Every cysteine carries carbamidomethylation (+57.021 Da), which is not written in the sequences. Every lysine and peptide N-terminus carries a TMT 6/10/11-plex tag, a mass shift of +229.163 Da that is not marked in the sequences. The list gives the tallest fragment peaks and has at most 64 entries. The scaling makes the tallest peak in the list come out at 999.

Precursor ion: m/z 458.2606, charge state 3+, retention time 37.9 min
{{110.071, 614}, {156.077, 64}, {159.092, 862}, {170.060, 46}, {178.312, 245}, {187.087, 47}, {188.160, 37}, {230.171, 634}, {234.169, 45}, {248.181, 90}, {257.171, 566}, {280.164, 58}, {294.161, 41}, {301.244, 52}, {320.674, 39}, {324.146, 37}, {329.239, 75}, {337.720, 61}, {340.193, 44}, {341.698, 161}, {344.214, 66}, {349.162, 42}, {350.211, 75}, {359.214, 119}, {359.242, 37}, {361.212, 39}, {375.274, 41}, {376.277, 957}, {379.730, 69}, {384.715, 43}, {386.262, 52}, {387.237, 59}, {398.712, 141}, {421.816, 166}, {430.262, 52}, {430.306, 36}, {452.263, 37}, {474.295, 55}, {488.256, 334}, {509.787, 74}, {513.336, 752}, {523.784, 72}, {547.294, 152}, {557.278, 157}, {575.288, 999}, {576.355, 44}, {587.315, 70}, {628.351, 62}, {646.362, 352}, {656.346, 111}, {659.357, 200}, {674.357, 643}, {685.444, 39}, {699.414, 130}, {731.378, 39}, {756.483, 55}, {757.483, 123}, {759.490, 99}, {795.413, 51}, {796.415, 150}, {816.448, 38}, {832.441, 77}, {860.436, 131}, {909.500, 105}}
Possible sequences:
1. EESVWHK - almost certain
Modifications: only the fixed ones; Theoretical neutral mass: 1371.7552 Da; Precursor error: +3.4 ppm; Intensity explained: 72%; Cleavages seen: 6 of 6; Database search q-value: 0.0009; Neutral mass: 1371.760 Da; Stretches of unproven order: none
Ion assignments:
m/z 575.288: b3
m/z 376.277: y1
m/z 159.092: imm W
m/z 513.336: y2
m/z 674.357: b4
m/z 230.171: whole tag
m/z 110.071: imm H
m/z 257.171: y2(2+)
m/z 646.362: a4
m/z 488.256: b2
m/z 341.698: y3-NH3(2+)
m/z 557.278: b3-H2O
m/z 547.294: a3
m/z 860.436: b5
m/z 699.414: y3
m/z 359.214: b1
m/z 656.346: b4-H2O
m/z 832.441: a5
m/z 350.211: y3(2+)
m/z 324.146: int(WH)

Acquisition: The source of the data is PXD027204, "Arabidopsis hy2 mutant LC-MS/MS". The sample material stems from Arabidopsis thaliana. The protease used was trypsin. The instrument in this experiment was Orbitrap Fusion Lumos; ions were fragmented by HCD.